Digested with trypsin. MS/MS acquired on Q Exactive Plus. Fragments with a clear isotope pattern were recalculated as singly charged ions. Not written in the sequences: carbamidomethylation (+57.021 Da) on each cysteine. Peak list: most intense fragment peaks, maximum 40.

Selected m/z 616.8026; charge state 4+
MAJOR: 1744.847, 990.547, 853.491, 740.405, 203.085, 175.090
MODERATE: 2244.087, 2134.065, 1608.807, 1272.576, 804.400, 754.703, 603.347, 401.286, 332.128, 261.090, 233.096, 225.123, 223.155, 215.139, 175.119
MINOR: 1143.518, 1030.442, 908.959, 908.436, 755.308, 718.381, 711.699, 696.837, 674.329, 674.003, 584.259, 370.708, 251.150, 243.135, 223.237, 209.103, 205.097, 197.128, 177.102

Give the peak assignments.
- y1, 175.119
- y3, 401.286
- y5, 603.347
- y6, 740.405
- y6^2+, 370.708
- y7, 853.491
- y8, 990.547
- y12^2+, 718.381
- y14^2+, 804.400
- y15, 1744.847
- y16^2+, 908.436
- y18^3+, 674.003
- y19^3+, 711.699
- y20^3+, 754.703
- b2, 203.085
- b3, 332.128
- y20-H2O, 2244.087
- a2, 175.090
- internal GF-CO, 177.102
- internal GF, 205.097
- internal AH, 209.103
- internal EL-CO, 215.139
- internal HI-CO, 223.155
- internal EL-H2O, 225.123
- internal ME-CO, 233.096
- internal EL, 243.135
- internal HI, 251.150
- internal ME, 261.090

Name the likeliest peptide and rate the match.
AMELGFAHGDTNMVHIHSDILR (0.99)